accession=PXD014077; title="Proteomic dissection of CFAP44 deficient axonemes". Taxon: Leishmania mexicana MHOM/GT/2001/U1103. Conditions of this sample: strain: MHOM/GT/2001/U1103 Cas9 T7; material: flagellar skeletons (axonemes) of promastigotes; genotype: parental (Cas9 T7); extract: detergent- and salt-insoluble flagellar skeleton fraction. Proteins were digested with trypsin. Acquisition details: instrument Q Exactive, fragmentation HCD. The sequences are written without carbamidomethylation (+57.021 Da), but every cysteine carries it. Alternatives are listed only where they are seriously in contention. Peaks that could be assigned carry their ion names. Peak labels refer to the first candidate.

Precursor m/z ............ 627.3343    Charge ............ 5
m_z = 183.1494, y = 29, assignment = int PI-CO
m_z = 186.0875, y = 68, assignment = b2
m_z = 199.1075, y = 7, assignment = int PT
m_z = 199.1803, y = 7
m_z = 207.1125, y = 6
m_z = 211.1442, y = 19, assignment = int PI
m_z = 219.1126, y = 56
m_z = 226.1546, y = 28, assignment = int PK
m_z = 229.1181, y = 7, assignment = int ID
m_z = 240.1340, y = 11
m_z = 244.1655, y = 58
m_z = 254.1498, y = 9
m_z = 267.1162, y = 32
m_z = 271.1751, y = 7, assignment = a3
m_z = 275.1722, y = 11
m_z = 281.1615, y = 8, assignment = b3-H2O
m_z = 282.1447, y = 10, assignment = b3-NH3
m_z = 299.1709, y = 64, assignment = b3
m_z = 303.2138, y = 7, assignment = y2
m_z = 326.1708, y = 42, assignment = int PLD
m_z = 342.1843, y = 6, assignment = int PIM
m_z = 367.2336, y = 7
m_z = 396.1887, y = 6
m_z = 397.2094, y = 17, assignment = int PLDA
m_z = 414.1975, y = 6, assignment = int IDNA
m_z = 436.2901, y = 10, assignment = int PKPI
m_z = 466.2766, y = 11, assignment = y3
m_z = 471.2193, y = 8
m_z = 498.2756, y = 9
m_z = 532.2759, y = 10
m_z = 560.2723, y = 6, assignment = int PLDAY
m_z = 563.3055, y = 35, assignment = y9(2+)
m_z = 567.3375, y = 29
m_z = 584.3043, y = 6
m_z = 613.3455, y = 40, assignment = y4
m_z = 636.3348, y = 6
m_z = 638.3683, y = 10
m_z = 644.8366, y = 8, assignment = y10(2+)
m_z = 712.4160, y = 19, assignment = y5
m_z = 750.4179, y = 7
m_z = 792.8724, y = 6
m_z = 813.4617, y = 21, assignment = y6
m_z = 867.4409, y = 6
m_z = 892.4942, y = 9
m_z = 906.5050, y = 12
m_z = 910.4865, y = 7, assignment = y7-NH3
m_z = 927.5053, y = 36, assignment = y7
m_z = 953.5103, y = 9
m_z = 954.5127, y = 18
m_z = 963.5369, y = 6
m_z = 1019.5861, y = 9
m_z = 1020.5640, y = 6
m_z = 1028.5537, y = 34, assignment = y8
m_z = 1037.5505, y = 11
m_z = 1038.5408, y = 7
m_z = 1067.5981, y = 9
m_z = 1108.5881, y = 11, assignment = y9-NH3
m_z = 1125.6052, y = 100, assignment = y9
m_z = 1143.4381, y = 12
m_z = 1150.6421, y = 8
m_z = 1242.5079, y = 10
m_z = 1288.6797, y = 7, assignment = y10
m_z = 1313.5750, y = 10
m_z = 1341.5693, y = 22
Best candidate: NAILGIDNAPKPIMPLDAYPTNTVFYKR
Chance of being right: 0.90
Close rivals: none
Formula: C144H226N36O40S
Calculated mass: 3131.6478 Da
Mass error: -4.0 ppm
Share of listed intensity explained: 59%
Backbone bonds with an ion: 11 of 27
Protein match: Flagellar attachment zone protein 1 conserved domain-containing protein (LMXM_26_1960, E9AYH6)
Protein positions: 340-367
Protein's organism: Leishmania mexicana
Observed mass: 3131.635 Da
Residues the ladder does not order: N1-A2, L4-A18, K27-R28